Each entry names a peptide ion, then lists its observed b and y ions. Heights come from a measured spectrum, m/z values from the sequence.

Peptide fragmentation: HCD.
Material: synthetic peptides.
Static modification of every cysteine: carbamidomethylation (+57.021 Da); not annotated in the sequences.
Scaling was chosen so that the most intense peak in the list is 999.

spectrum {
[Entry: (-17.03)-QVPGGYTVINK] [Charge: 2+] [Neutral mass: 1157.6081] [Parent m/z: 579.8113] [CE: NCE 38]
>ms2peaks
moz: 147.11, height: 999, assignment: y1
moz: 211.11, height: 70, assignment: b2
moz: 261.16, height: 939, assignment: y2
moz: 308.16, height: 50, assignment: b3
moz: 365.18, height: 80, assignment: b4
moz: 369.21, height: 40, assignment: y6++
moz: 374.24, height: 529, assignment: y3
moz: 473.31, height: 170, assignment: y4
moz: 474.76, height: 360, assignment: y9++
moz: 574.36, height: 260, assignment: y5
moz: 737.42, height: 50, assignment: y6
moz: 794.44, height: 220, assignment: y7
moz: 851.46, height: 739, assignment: y8
moz: 948.51, height: 60, assignment: y9
}

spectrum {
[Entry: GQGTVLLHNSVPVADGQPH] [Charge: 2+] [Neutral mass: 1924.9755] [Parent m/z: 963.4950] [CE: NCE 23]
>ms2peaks
moz: 253.13, height: 999, assignment: y2
moz: 438.21, height: 285, assignment: y4
moz: 820.39, height: 571, assignment: y8
moz: 1106.60, height: 571, assignment: b11
moz: 1257.60, height: 285, assignment: y12
moz: 1673.86, height: 285, assignment: b17
}

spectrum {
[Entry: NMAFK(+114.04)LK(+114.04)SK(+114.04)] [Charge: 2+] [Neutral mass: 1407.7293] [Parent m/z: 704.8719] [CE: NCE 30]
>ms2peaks
moz: 246.09, height: 999, assignment: b2
moz: 261.16, height: 420, assignment: y1
moz: 317.13, height: 869, assignment: b3
moz: 348.19, height: 919, assignment: y2
moz: 464.20, height: 100, assignment: b4
moz: 473.28, height: 60, assignment: y5++
moz: 546.81, height: 150, assignment: y6++
moz: 582.33, height: 270, assignment: y7++
moz: 590.33, height: 639, assignment: y3
moz: 647.85, height: 330, assignment: y8++
moz: 703.41, height: 649, assignment: y4
moz: 706.33, height: 140, assignment: b5
moz: 819.42, height: 120, assignment: b6
moz: 945.55, height: 569, assignment: y5
moz: 1061.56, height: 200, assignment: b7
moz: 1092.62, height: 679, assignment: y6
moz: 1148.59, height: 70, assignment: b8
moz: 1163.65, height: 589, assignment: y7
}

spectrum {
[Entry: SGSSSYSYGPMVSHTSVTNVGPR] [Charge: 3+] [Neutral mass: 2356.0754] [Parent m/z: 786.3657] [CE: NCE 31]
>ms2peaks
moz: 145.06, height: 320, assignment: b2
moz: 175.12, height: 30, assignment: y1
moz: 232.09, height: 250, assignment: b3
moz: 272.17, height: 40, assignment: y2
moz: 319.12, height: 40, assignment: b4
moz: 329.19, height: 170, assignment: y3
moz: 406.16, height: 40, assignment: b5
moz: 428.26, height: 40, assignment: y4
moz: 534.28, height: 100, assignment: y10++
moz: 542.30, height: 60, assignment: y5
moz: 577.80, height: 110, assignment: y11++
moz: 627.33, height: 120, assignment: y12++
moz: 643.35, height: 210, assignment: y6
moz: 656.25, height: 10, assignment: b7
moz: 692.85, height: 40, assignment: y13++
moz: 741.38, height: 500, assignment: y14++
moz: 742.42, height: 160, assignment: y7
moz: 769.89, height: 879, assignment: y15++
moz: 829.45, height: 480, assignment: y8
moz: 851.42, height: 529, assignment: y16++
moz: 894.94, height: 739, assignment: y17++
moz: 930.50, height: 599, assignment: y9
moz: 976.47, height: 300, assignment: y18++
moz: 1019.99, height: 180, assignment: y19++
moz: 1063.50, height: 80, assignment: y20++
moz: 1067.56, height: 420, assignment: y10
moz: 1107.02, height: 30, assignment: y21++
moz: 1135.53, height: 10, assignment: y22++
moz: 1154.59, height: 999, assignment: y11
moz: 1253.66, height: 160, assignment: y12
moz: 1384.70, height: 70, assignment: y13
moz: 1481.75, height: 90, assignment: y14
moz: 1538.77, height: 100, assignment: y15
}

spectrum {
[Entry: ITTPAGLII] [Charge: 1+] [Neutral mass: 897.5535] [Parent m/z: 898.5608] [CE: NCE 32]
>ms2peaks
moz: 215.14, height: 70, assignment: b2
moz: 245.19, height: 100, assignment: y2
moz: 541.30, height: 290, assignment: b6
moz: 583.38, height: 999, assignment: y6
moz: 654.38, height: 430, assignment: b7
moz: 684.43, height: 200, assignment: y7
moz: 767.47, height: 140, assignment: b8
}

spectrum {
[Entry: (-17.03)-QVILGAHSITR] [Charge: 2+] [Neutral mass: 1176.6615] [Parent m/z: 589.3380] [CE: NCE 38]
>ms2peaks
moz: 175.12, height: 270, assignment: y1
moz: 211.11, height: 40, assignment: b2
moz: 276.17, height: 100, assignment: y2
moz: 307.17, height: 280, assignment: y5++
moz: 324.19, height: 210, assignment: b3
moz: 342.69, height: 70, assignment: y6++
moz: 371.20, height: 220, assignment: y7++
moz: 389.25, height: 100, assignment: y3
moz: 395.22, height: 10, assignment: b8++
moz: 427.75, height: 220, assignment: y8++
moz: 437.28, height: 80, assignment: b4
moz: 476.28, height: 420, assignment: y4
moz: 484.29, height: 20, assignment: y9++
moz: 494.30, height: 80, assignment: b5
moz: 613.34, height: 370, assignment: y5
moz: 684.38, height: 200, assignment: y6
moz: 702.39, height: 30, assignment: b7
moz: 741.40, height: 999, assignment: y7
moz: 789.43, height: 10, assignment: b8
moz: 854.48, height: 410, assignment: y8
moz: 967.57, height: 40, assignment: y9
}

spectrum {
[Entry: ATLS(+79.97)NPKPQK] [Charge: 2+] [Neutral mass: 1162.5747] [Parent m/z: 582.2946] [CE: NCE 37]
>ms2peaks
moz: 147.11, height: 240, assignment: y1
moz: 173.09, height: 250, assignment: b2
moz: 275.17, height: 60, assignment: y2
moz: 299.19, height: 50, assignment: y5++
moz: 372.22, height: 999, assignment: y3
moz: 500.32, height: 100, assignment: y4
moz: 597.37, height: 529, assignment: y5
moz: 711.41, height: 90, assignment: y6
moz: 878.41, height: 40, assignment: y7
}

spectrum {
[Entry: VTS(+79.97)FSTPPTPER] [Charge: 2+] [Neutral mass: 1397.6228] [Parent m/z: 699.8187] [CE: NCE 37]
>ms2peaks
moz: 175.12, height: 270, assignment: y1
moz: 201.12, height: 130, assignment: b2
moz: 348.69, height: 210, assignment: y6++
moz: 401.21, height: 220, assignment: y3
moz: 502.26, height: 50, assignment: y4
moz: 599.31, height: 320, assignment: y5
moz: 696.37, height: 999, assignment: y6
moz: 797.42, height: 120, assignment: y7
moz: 884.45, height: 30, assignment: y8
}

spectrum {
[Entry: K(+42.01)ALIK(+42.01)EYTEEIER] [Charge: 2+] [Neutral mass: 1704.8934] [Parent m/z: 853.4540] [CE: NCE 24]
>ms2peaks
moz: 175.12, height: 60, assignment: y1
moz: 242.15, height: 410, assignment: b2
moz: 304.16, height: 100, assignment: y2
moz: 355.23, height: 799, assignment: b3
moz: 417.25, height: 60, assignment: y3
moz: 468.32, height: 300, assignment: b4
moz: 546.29, height: 90, assignment: y4
moz: 619.80, height: 80, assignment: y9++
moz: 638.42, height: 200, assignment: b5
moz: 675.33, height: 90, assignment: y5
moz: 676.34, height: 80, assignment: y10++
moz: 732.88, height: 190, assignment: y11++
moz: 767.47, height: 120, assignment: b6
moz: 768.40, height: 20, assignment: y12++
moz: 776.38, height: 190, assignment: y6
moz: 930.53, height: 60, assignment: b7
moz: 939.44, height: 340, assignment: y7
moz: 1031.58, height: 30, assignment: b8
moz: 1068.48, height: 619, assignment: y8
moz: 1160.62, height: 10, assignment: b9
moz: 1238.59, height: 999, assignment: y9
moz: 1289.66, height: 40, assignment: b10
moz: 1351.67, height: 450, assignment: y10
moz: 1402.75, height: 20, assignment: b11
moz: 1464.76, height: 300, assignment: y11
moz: 1531.79, height: 10, assignment: b12
moz: 1535.80, height: 50, assignment: y12
}

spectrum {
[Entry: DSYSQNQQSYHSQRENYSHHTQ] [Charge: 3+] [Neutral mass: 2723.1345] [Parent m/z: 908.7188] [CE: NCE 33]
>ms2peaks
moz: 147.08, height: 260, assignment: y1
moz: 203.07, height: 360, assignment: b2
moz: 248.12, height: 370, assignment: y2
moz: 366.13, height: 270, assignment: b3
moz: 385.18, height: 999, assignment: y3
moz: 453.16, height: 370, assignment: b4
moz: 609.27, height: 230, assignment: y5
moz: 693.81, height: 230, assignment: y11++
moz: 762.34, height: 360, assignment: y12++
moz: 843.87, height: 220, assignment: y13++
moz: 887.39, height: 579, assignment: y14++
moz: 951.42, height: 380, assignment: y15++
moz: 1015.42, height: 240, assignment: y8
moz: 1072.47, height: 659, assignment: y17++
moz: 1136.50, height: 180, assignment: y18++
moz: 1171.52, height: 290, assignment: y9
moz: 1180.01, height: 629, assignment: y19++
moz: 1261.55, height: 200, assignment: y20++
}

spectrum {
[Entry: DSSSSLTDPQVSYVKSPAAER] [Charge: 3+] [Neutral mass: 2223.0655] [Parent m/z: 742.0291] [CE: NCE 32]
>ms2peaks
moz: 175.12, height: 60, assignment: y1
moz: 203.07, height: 120, assignment: b2
moz: 290.10, height: 30, assignment: b3
moz: 375.20, height: 10, assignment: y3
moz: 377.13, height: 20, assignment: b4
moz: 464.16, height: 10, assignment: b5
moz: 543.29, height: 120, assignment: y5
moz: 554.29, height: 50, assignment: y10++
moz: 577.25, height: 10, assignment: b6
moz: 603.83, height: 60, assignment: y11++
moz: 630.32, height: 190, assignment: y6
moz: 667.86, height: 30, assignment: y12++
moz: 716.38, height: 999, assignment: y13++
moz: 758.42, height: 180, assignment: y7
moz: 773.90, height: 170, assignment: y14++
moz: 824.42, height: 290, assignment: y15++
moz: 857.48, height: 110, assignment: y8
moz: 880.96, height: 120, assignment: y16++
moz: 924.48, height: 120, assignment: y17++
moz: 967.99, height: 70, assignment: y18++
moz: 1011.51, height: 30, assignment: y19++
moz: 1020.55, height: 80, assignment: y9
moz: 1107.58, height: 260, assignment: y10
moz: 1206.65, height: 90, assignment: y11
moz: 1334.71, height: 20, assignment: y12
moz: 1431.76, height: 60, assignment: y13
}

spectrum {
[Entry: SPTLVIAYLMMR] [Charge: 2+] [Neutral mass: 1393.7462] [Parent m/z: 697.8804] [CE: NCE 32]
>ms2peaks
moz: 175.12, height: 220, assignment: y1
moz: 185.09, height: 100, assignment: b2
moz: 286.14, height: 190, assignment: b3
moz: 306.16, height: 30, assignment: y2
moz: 399.22, height: 230, assignment: b4
moz: 437.20, height: 50, assignment: y3
moz: 498.29, height: 170, assignment: b5
moz: 550.28, height: 100, assignment: y4
moz: 611.38, height: 30, assignment: b6
moz: 654.36, height: 20, assignment: y11++
moz: 682.41, height: 20, assignment: b7
moz: 713.35, height: 220, assignment: y5
moz: 784.38, height: 539, assignment: y6
moz: 897.47, height: 999, assignment: y7
moz: 996.54, height: 639, assignment: y8
moz: 1089.60, height: 20, assignment: b10
moz: 1109.62, height: 270, assignment: y9
moz: 1210.67, height: 200, assignment: y10
}

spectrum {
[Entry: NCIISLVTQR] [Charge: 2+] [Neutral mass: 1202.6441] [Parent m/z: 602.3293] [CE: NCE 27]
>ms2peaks
moz: 175.12, height: 40, assignment: y1
moz: 275.08, height: 779, assignment: b2
moz: 303.18, height: 30, assignment: y2
moz: 388.16, height: 579, assignment: b3
moz: 404.23, height: 170, assignment: y3
moz: 501.25, height: 90, assignment: b4
moz: 503.29, height: 220, assignment: y4
moz: 545.31, height: 20, assignment: y9++
moz: 588.28, height: 20, assignment: b5
moz: 616.38, height: 160, assignment: y5
moz: 703.41, height: 799, assignment: y6
moz: 816.49, height: 999, assignment: y7
moz: 929.58, height: 539, assignment: y8
}

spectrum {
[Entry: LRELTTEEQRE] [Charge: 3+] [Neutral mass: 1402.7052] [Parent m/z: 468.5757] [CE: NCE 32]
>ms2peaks
moz: 148.06, height: 90, assignment: y1
moz: 270.19, height: 60, assignment: b2
moz: 304.16, height: 150, assignment: y2
moz: 307.19, height: 140, assignment: b5++
moz: 399.24, height: 250, assignment: b3
moz: 432.22, height: 619, assignment: y3
moz: 512.32, height: 470, assignment: b4
moz: 561.26, height: 999, assignment: y4
moz: 613.37, height: 370, assignment: b5
moz: 690.31, height: 849, assignment: y5
moz: 714.41, height: 210, assignment: b6
moz: 791.35, height: 290, assignment: y6
moz: 843.46, height: 140, assignment: b7
}